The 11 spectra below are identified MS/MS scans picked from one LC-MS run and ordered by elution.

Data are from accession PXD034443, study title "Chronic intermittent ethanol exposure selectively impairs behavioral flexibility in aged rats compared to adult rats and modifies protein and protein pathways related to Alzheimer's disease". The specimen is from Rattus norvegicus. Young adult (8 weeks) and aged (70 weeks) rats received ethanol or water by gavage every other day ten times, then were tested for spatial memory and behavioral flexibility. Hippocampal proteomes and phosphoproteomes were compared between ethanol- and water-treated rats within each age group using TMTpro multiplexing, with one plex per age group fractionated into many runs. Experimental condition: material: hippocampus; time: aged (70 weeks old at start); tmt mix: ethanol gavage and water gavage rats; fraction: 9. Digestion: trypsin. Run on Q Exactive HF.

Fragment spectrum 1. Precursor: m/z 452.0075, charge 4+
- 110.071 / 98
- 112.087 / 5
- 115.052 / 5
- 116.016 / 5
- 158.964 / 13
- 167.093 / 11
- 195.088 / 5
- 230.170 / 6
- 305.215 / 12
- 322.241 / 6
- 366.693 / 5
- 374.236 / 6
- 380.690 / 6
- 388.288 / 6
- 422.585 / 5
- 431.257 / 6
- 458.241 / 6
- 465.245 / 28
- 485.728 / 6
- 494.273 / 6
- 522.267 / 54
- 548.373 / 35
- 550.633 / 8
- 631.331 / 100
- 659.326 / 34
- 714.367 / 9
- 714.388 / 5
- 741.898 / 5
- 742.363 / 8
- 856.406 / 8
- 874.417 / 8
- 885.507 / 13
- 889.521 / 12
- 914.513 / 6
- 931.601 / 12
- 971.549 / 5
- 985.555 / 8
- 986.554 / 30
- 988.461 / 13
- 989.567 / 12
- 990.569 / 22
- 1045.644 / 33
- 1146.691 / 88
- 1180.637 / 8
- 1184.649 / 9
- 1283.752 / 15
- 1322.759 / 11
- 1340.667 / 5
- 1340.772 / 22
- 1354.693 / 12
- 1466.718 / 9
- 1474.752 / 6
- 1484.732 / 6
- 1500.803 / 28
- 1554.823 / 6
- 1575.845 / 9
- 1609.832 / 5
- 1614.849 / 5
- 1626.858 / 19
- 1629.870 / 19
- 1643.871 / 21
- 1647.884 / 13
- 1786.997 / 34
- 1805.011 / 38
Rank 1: [TMTpro]-C[Carbamidomethyl]GHTNNLRPK[TMTpro] - 99%
Elemental formula: C64[13C]14H131N21[15N]4O21S; Bond coverage: 8 of 9
Assigned peaks: Imm-H = 110.071, Imm-R-NH3 = 112.087, GH-CO internal = 167.093, GH internal = 195.088, tag ion = 305.215, b4++ = 380.690, b1 = 465.245, b6-H2O++ = 485.728, a2 = 494.273, b2 = 522.267, y2 = 548.373, a3 = 631.331, b3 = 659.326, b4-H2O = 742.363, b5-H2O = 856.406, b5 = 874.417, y5 = 931.601, b6 = 988.461, y6 = 1045.644, y7 = 1146.691, y8 = 1283.752, y9-H2O = 1322.759, y9 = 1340.772, b9 = 1354.693, precursor = 1805.011

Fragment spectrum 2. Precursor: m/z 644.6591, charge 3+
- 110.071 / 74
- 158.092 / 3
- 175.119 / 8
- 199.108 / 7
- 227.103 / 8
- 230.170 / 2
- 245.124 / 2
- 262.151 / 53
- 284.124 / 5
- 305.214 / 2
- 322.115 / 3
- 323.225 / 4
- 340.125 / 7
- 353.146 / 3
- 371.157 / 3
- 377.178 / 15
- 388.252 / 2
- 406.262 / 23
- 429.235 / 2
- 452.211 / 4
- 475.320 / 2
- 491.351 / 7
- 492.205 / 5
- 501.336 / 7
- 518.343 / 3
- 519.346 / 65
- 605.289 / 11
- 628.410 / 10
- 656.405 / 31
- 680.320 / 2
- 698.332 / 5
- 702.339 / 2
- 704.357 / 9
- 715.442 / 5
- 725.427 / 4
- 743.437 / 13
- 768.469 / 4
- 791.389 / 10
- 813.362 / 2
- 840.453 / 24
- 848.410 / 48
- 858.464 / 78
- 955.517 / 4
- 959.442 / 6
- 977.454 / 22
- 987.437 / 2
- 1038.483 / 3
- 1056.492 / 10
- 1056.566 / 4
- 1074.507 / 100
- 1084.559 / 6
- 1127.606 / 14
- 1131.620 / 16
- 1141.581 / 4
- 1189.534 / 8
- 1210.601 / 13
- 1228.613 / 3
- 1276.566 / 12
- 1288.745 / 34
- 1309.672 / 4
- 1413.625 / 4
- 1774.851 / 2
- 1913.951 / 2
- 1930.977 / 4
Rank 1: [TMTpro]-TLHSDPEGSVIDDSR - 99%
Elemental formula: C74[13C]7H131N21[15N]2O31; Bond coverage: 14 of 14
Assigned peaks: Imm-H = 110.071, y1-NH3 = 158.092, y1 = 175.119, PE-CO internal = 199.108, PE internal = 227.103, y2-NH3 = 245.124, y2 = 262.151, PEG internal = 284.124, tag ion = 305.214, HSD-H2O internal = 322.115, HSD internal = 340.125, PEGS internal = 371.157, y3 = 377.178, b1 = 406.262, a2 = 491.351, y4 = 492.205, b2-H2O = 501.336, b2 = 519.346, y5 = 605.289, a3 = 628.410, b3 = 656.405, y6 = 704.357, a4 = 715.442, b4-H2O = 725.427, b4 = 743.437, y7 = 791.389, b5-H2O = 840.453, y8 = 848.410, b5 = 858.464, b6 = 955.517, y9-H2O = 959.442, y9 = 977.454, y10-H2O = 1056.492, a7 = 1056.566, y10 = 1074.507, b7 = 1084.559, b8 = 1141.581, y11 = 1189.534, b9-H2O = 1210.601, b9 = 1228.613, y12 = 1276.566, b10-H2O = 1309.672, y13 = 1413.625

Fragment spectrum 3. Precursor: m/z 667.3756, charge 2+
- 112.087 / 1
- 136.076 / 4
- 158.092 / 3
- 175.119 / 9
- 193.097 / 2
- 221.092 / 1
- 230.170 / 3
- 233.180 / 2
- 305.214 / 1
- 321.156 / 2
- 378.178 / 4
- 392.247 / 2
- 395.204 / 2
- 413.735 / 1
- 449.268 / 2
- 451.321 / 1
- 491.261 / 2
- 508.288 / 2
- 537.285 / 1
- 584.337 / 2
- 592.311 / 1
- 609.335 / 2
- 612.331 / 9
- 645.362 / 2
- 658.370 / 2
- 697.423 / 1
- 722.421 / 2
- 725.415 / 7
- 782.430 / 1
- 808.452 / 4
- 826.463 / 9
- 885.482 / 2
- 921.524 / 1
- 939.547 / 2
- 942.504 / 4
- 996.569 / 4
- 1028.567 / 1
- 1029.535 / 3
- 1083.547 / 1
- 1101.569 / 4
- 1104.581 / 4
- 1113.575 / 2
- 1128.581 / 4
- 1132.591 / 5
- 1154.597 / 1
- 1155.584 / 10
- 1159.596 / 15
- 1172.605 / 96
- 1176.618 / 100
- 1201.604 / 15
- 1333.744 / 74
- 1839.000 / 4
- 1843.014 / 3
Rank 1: [TMTpro]-SGYITIGYR - 99%
Elemental formula: C55[13C]7H97N13[15N]2O17; Bond coverage: 8 of 8
Assigned peaks: Imm-R-NH3 = 112.087, Imm-Y = 136.076, y1-NH3 = 158.092, y1 = 175.119, tag ion = 305.214, y2-NH3 = 321.156, y3-NH3 = 378.178, b1 = 392.247, y3 = 395.204, b2 = 449.268, y4-NH3 = 491.261, y4 = 508.288, a3 = 584.337, y5-NH3 = 592.311, y5 = 609.335, b3 = 612.331, precursor-H2O++ = 658.370, a4 = 697.423, y6 = 722.421, b4 = 725.415, b5-H2O = 808.452, b5 = 826.463, y7 = 885.482, b6 = 939.547, y8 = 942.504, b7 = 996.569, precursor = 1333.744

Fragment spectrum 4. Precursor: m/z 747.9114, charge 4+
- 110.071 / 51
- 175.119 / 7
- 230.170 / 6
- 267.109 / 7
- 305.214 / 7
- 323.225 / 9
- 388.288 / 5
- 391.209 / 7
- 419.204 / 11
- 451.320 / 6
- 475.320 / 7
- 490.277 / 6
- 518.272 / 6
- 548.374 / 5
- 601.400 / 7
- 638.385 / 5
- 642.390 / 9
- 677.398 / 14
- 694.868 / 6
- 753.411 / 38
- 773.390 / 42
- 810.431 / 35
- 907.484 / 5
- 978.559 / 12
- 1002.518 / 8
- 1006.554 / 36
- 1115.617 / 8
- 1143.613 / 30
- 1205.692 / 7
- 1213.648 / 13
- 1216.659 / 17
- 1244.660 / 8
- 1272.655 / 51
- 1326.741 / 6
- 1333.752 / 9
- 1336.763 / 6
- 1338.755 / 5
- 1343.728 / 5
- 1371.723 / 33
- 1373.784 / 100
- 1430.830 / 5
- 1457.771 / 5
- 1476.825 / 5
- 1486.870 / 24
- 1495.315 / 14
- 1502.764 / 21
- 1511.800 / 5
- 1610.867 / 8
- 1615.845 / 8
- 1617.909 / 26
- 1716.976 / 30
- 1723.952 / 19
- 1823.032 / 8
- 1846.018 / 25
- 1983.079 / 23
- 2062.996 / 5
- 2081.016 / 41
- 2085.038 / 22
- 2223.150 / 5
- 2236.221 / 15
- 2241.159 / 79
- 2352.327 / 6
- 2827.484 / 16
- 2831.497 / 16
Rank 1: [TMTpro]-GLYDGPVHEVMLPAK[TMTpro]PGSGTQAR - 99%
Elemental formula: C120[13C]14H216N32[15N]4O38S; Bond coverage: 14 of 22
Assigned peaks: Imm-H = 110.071, y1 = 175.119, HE internal = 267.109, tag ion = 305.214, GPVH internal = 391.209, b2 = 475.320, PAK[TMTpro] internal = 601.400, b3 = 638.385, b4 = 753.411, y8 = 773.390, b5 = 810.431, b6 = 907.484, a7 = 978.559, b7 = 1006.554, a8 = 1115.617, b8 = 1143.613, y9 = 1205.692, a9 = 1244.660, b9 = 1272.655, a10 = 1343.728, b10 = 1371.723, y11 = 1373.784, y12 = 1486.870, b11 = 1502.764, b12 = 1615.845, y13 = 1617.909, y14 = 1716.976, y15 = 1846.018, y16 = 1983.079, y19 = 2236.221

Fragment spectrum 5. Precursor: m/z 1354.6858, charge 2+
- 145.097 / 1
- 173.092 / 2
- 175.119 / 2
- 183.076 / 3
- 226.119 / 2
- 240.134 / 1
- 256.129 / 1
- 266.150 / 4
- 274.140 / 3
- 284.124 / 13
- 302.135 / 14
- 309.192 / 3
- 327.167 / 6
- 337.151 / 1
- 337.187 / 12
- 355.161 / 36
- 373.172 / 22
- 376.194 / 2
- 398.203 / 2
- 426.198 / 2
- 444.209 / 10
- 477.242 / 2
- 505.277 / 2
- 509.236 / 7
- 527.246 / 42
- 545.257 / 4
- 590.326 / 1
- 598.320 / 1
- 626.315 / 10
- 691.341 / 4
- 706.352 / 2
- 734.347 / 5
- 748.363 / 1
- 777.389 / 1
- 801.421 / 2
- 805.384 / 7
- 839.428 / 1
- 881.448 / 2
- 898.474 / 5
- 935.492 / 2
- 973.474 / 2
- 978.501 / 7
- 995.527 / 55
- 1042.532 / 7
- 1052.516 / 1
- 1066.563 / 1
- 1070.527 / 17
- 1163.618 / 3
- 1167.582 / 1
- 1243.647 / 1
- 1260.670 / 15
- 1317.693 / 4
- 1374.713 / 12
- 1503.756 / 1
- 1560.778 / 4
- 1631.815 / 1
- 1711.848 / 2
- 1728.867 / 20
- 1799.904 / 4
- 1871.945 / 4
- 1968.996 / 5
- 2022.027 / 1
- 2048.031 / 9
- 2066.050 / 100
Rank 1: [Acetyl]-SATAATVPPAAPAGEGGPPAPPPNLTSNR - 99%
Elemental formula: C117H186N34O40; Bond coverage: 21 of 28
Assigned peaks: a2 = 173.092, y1 = 175.119, b2-H2O = 183.076, PAG internal = 226.119, PAA internal = 240.134, PPA internal = 266.150, a3 = 274.140, b3-H2O = 284.124, b3 = 302.135, PPAA internal = 337.187, b4-H2O = 355.161, b4 = 373.172, y3 = 376.194, b5-H2O = 426.198, b5 = 444.209, y4 = 477.242, PPAAPA internal = 505.277, b6-H2O = 527.246, b6 = 545.257, y5 = 590.326, b7-H2O = 626.315, y7 = 801.421, y8-NH3 = 881.448, y8 = 898.474, y9-NH3 = 978.501, y9 = 995.527, y10 = 1066.563, y11 = 1163.618, y12-NH3 = 1243.647, y12 = 1260.670, y13 = 1317.693, y14 = 1374.713, y15 = 1503.756, y16 = 1560.778, y17 = 1631.815, y18-NH3 = 1711.848, y18 = 1728.867, y19 = 1799.904, y22-NH3 = 2048.031

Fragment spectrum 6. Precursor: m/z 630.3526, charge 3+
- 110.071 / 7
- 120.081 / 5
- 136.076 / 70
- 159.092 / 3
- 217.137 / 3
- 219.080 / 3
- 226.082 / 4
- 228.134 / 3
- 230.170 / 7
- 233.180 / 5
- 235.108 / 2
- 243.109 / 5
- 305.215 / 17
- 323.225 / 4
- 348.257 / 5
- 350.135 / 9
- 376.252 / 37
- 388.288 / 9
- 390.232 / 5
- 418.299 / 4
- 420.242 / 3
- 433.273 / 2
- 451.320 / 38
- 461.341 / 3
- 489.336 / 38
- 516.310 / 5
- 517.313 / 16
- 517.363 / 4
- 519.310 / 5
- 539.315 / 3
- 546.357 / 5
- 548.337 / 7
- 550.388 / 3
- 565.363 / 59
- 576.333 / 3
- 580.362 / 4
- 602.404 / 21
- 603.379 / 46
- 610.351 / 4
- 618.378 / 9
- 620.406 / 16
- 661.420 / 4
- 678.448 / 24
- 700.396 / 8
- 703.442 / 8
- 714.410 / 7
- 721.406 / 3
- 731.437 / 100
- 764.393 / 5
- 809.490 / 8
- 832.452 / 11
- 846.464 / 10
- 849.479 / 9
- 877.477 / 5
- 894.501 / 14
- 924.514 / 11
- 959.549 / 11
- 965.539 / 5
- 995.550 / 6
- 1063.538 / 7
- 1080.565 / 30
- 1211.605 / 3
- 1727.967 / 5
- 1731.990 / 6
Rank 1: [TMTpro]-AINQYADMLNK[TMTpro] - 99%
Elemental formula: C71[13C]14H139N17[15N]4O24S; Bond coverage: 10 of 10
Assigned peaks: Imm-Y = 136.076, IN internal = 228.134, YA internal = 235.108, NQ internal = 243.109, tag ion = 305.215, a1 = 348.257, YAD internal = 350.135, b1 = 376.252, y1 = 451.320, a2 = 461.341, b2 = 489.336, y2-NH3 = 548.337, y2 = 565.363, b3 = 603.379, y3-NH3 = 661.420, y3 = 678.448, a4 = 703.442, b4-NH3 = 714.410, b4 = 731.437, y4 = 809.490, b5-NH3 = 877.477, b5 = 894.501, y5 = 924.514, b6 = 965.539, y6 = 995.550, b7-NH3 = 1063.538, b7 = 1080.565, b8 = 1211.605

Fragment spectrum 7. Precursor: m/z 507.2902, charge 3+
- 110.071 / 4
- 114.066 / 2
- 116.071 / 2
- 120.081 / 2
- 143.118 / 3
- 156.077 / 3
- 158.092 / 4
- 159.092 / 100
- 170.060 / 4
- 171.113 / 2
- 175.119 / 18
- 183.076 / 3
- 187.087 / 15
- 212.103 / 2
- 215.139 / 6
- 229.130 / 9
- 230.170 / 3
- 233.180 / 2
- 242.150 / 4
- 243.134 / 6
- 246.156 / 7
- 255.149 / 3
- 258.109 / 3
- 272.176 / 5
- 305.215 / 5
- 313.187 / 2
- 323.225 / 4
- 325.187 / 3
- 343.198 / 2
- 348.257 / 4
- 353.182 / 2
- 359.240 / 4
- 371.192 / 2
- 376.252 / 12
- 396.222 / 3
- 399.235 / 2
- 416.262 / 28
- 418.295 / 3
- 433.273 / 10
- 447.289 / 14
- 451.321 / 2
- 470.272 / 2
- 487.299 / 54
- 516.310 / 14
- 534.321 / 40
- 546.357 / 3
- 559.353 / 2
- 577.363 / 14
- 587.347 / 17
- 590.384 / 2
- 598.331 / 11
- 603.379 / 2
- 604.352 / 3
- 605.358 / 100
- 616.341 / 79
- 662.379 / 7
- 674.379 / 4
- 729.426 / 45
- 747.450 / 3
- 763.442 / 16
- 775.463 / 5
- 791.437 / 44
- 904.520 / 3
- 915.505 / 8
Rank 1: [TMTpro]-AASAWLEAGLAR - 99%
Elemental formula: C62[13C]7H111N17[15N]2O19; Bond coverage: 11 of 11
Assigned peaks: GL-CO internal = 143.118, y1-NH3 = 158.092, Imm-W = 159.092, GL internal = 171.113, y1 = 175.119, LE-CO internal = 215.139, y2-NH3 = 229.130, AGL internal = 242.150, LE internal = 243.134, y2 = 246.156, EAG internal = 258.109, tag ion = 305.215, AGLA internal = 313.187, a1 = 348.257, y3 = 359.240, LEAG internal = 371.192, b1 = 376.252, y4-NH3 = 399.235, y4 = 416.262, b2 = 447.289, y5-NH3 = 470.272, y5 = 487.299, b3-H2O = 516.310, b3 = 534.321, a4 = 577.363, b4-H2O = 587.347, y6-H2O = 598.331, b4 = 605.358, y6 = 616.341, y7 = 729.426, a5 = 763.442, b5 = 791.437, b6 = 904.520, y8 = 915.505

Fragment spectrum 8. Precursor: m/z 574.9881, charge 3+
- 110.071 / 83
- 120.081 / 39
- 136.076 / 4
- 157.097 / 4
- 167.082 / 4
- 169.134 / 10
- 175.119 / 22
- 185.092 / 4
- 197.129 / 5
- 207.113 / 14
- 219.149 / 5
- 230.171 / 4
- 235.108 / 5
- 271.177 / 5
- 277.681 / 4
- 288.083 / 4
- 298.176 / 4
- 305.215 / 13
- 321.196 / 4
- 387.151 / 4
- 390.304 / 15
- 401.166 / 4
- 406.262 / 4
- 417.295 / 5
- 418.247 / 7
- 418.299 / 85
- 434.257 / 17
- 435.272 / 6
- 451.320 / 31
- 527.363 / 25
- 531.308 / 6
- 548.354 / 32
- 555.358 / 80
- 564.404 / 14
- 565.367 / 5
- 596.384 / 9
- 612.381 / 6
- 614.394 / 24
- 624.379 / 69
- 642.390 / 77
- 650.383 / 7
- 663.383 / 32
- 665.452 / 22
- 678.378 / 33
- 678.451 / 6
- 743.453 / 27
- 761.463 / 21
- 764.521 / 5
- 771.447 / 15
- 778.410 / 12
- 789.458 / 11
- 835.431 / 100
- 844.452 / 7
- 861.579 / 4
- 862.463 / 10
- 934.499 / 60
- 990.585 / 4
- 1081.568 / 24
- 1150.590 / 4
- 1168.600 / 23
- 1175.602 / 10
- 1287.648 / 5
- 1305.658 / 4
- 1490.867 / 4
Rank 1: [TMTpro]-LHSFVGDDIFLR - 99%
Elemental formula: C74[13C]7H124N18[15N]2O21; Bond coverage: 10 of 11
Assigned peaks: Imm-H = 110.071, Imm-F = 120.081, VG internal = 157.097, y1 = 175.119, SF-CO internal = 207.113, SF internal = 235.108, y2-NH3 = 271.177, GDD internal = 288.083, tag ion = 305.215, VGDD internal = 387.151, a1 = 390.304, GDDI internal = 401.166, y3-NH3 = 418.247, b1 = 418.299, y3 = 435.272, a2 = 527.363, y4 = 548.354, b2 = 555.358, a3 = 614.394, b3-H2O = 624.379, b3 = 642.390, y5 = 663.383, a4 = 761.463, b4-H2O = 771.447, y6 = 778.410, b4 = 789.458, y7 = 835.431, y8 = 934.499, y9 = 1081.568, y10-H2O = 1150.590, y10 = 1168.600, b8 = 1175.602, y11-H2O = 1287.648, y11 = 1305.658

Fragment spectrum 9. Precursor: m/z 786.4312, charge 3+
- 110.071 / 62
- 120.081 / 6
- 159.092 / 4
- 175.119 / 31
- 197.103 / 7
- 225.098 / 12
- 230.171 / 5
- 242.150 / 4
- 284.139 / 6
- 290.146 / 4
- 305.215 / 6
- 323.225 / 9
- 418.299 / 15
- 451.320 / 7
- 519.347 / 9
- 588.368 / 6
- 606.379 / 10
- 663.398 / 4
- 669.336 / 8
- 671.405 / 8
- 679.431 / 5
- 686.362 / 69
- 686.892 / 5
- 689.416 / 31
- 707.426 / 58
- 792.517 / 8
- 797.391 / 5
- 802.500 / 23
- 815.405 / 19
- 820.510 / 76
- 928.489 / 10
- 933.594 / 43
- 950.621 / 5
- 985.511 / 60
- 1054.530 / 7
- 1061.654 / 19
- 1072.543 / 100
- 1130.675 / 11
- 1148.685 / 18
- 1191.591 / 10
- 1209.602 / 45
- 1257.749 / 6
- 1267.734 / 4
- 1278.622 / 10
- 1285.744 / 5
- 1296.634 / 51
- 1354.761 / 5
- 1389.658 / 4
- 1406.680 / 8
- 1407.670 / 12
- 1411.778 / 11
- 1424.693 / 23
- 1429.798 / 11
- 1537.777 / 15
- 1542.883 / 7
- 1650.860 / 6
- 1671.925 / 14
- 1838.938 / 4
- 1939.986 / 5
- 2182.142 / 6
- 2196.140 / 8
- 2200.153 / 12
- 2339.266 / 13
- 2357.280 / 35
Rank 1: [TMTpro]-LTSTLLQSHSGIEPWLDR - 99%
Elemental formula: C99[13C]7H170N26[15N]2O32; Bond coverage: 15 of 17
Assigned peaks: Imm-H = 110.071, Imm-W = 159.092, y1 = 175.119, SH-CO internal = 197.103, SH internal = 225.098, LQ internal = 242.150, PW internal = 284.139, y2 = 290.146, tag ion = 305.215, b1 = 418.299, b2 = 519.347, b3-H2O = 588.368, b3 = 606.379, y5-NH3 = 669.336, a4 = 679.431, y5 = 686.362, b10++ = 686.892, b4-H2O = 689.416, b4 = 707.426, a5 = 792.517, y6-H2O = 797.391, b5-H2O = 802.500, y6 = 815.405, b5 = 820.510, y7 = 928.489, b6 = 933.594, y8 = 985.511, y9-H2O = 1054.530, b7 = 1061.654, y9 = 1072.543, b8-H2O = 1130.675, b8 = 1148.685, y10-H2O = 1191.591, y10 = 1209.602, a9 = 1257.749, b9-H2O = 1267.734, y11-H2O = 1278.622, b9 = 1285.744, y11 = 1296.634, b10-H2O = 1354.761, y12-H2O = 1406.680, y12-NH3 = 1407.670, b11-H2O = 1411.778, y12 = 1424.693, b11 = 1429.798, y13 = 1537.777, b12 = 1542.883, y14 = 1650.860, b13 = 1671.925, y16 = 1838.938, y17 = 1939.986, precursor = 2357.280

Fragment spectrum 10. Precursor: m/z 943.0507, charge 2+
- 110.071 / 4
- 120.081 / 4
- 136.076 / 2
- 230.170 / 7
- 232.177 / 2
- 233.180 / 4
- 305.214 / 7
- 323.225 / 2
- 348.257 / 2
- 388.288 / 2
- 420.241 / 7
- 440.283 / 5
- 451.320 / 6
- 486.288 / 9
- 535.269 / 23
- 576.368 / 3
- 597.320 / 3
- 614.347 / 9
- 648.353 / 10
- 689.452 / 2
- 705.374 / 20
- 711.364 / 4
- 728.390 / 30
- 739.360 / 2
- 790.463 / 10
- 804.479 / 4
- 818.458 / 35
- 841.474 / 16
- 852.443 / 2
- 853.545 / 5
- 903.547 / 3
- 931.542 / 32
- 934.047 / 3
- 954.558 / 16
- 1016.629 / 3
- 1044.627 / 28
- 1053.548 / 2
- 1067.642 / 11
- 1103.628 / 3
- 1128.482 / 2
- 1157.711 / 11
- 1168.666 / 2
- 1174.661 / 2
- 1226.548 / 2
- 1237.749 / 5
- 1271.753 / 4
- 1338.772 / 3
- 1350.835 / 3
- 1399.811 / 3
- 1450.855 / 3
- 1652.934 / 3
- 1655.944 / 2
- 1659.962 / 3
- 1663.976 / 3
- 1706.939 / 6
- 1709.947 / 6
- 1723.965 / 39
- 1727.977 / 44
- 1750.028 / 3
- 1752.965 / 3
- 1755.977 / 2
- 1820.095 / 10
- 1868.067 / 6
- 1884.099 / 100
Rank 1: [TMTpro]-TAVLDAIDALM[Oxidation]K[TMTpro] - 90%
Elemental formula: C71[13C]14H147N15[15N]4O25S; Bond coverage: 6 of 11
Assigned peaks: tag ion = 305.214, y1 = 451.320, b3 = 576.368, b4 = 689.452, b5 = 804.479, precursor-H2O++ = 934.047, b8 = 1103.628, b9 = 1174.661

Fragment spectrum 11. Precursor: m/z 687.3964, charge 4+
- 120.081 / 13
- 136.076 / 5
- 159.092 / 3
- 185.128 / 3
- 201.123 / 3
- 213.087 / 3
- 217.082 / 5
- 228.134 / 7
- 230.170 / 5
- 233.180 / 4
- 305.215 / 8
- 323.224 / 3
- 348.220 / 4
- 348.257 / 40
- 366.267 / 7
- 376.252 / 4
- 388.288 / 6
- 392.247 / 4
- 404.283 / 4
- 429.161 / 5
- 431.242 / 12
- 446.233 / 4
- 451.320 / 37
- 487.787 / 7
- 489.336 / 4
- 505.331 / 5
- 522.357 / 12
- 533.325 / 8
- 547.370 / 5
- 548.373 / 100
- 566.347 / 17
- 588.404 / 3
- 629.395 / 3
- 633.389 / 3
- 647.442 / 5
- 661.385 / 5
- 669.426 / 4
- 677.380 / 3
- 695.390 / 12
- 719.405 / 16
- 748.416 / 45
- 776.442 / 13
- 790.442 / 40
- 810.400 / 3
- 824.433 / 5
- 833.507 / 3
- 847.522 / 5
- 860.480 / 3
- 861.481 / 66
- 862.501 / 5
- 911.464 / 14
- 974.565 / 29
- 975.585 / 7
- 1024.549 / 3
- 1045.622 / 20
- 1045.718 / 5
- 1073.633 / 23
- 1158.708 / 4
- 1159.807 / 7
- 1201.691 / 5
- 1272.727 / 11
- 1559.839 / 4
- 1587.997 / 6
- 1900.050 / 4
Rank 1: [TMTpro]-VEWAALVQAADTLNLAEVPK[TMTpro] - 99%
Elemental formula: C113[13C]14H206N26[15N]4O36; Bond coverage: 14 of 19
Assigned peaks: Imm-W = 159.092, AL internal = 185.128, DT internal = 217.082, VQ internal = 228.134, tag ion = 305.215, b1 = 404.283, y1 = 451.320, a2 = 505.331, b2 = 533.325, y2 = 548.373, y3 = 647.442, b3 = 719.405, b4 = 790.442, y5 = 847.522, b5 = 861.481, b6 = 974.565, b7 = 1073.633, b8 = 1201.691, b9 = 1272.727, b12 = 1559.839, b15 = 1900.050